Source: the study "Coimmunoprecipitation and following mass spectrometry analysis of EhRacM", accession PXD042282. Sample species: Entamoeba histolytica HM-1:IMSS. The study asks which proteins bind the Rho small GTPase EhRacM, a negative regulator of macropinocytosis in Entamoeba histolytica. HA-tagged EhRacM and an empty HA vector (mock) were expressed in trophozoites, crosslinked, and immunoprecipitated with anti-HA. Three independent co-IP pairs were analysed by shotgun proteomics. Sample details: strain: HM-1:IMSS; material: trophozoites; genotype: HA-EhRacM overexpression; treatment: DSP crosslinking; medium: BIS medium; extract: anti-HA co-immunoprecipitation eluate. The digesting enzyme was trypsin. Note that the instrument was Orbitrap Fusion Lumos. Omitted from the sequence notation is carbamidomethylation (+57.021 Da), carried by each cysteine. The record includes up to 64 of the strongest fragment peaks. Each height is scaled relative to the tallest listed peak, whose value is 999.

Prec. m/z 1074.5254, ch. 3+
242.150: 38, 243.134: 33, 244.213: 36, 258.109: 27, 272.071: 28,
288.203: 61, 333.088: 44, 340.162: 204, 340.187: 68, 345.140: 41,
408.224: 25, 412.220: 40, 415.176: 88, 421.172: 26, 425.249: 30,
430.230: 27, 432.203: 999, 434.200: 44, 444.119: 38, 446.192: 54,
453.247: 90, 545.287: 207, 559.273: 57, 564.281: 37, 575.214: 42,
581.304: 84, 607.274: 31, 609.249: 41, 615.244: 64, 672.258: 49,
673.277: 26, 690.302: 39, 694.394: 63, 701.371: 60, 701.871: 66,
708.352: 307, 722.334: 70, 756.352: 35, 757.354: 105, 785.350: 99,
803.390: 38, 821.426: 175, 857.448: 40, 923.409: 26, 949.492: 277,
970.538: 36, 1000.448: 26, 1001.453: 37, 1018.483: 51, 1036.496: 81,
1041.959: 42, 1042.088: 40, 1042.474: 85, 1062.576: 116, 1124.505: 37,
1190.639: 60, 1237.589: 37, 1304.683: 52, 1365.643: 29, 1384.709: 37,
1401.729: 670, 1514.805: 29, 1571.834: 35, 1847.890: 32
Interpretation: ITSQEYVSQPIECDGLPNQIQIYIPCR
Assignment confidence: 99%
Could also be: none
Mods: only the fixed ones
Molecular formula: C140H221N37O46S2
Monoisotopic mass: 3220.5533 Da
Precursor error: +0.3 ppm
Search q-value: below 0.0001
Precursor neutral mass: 3220.554 Da
Order taken from the database: I1-Q4, V7-Q9, P10-D14, P25-R27
Ions assigned: internal-QI 242.150 | internal-IE 243.134 | internal-QE 258.109 | internal-CDG 333.088 | internal-PNQ 340.162 | internal-PIE 340.187 | internal-SQE 345.140 | b4-H2O 412.220 | y3-NH3 415.176 | internal-QEY 421.172 | b4 430.230 | y3 432.203 | internal-TSQE 446.192 | internal-LPNQ 453.247 | y4 545.287 | b5 559.273 | internal-PNQIQ 581.304 | internal-PIECD 615.244 | y11^2 701.371 | y11^2+i 701.871 | y5 708.352 | b6 722.334 | b7-H2O 803.390 | y6 821.426 | y7 949.492 | b9-H2O 1018.483 | b9 1036.496 | y8 1062.576 | y9 1190.639 | y10 1304.683 | y11-NH3 1384.709 | y11 1401.729 | y12 1514.805 | y13 1571.834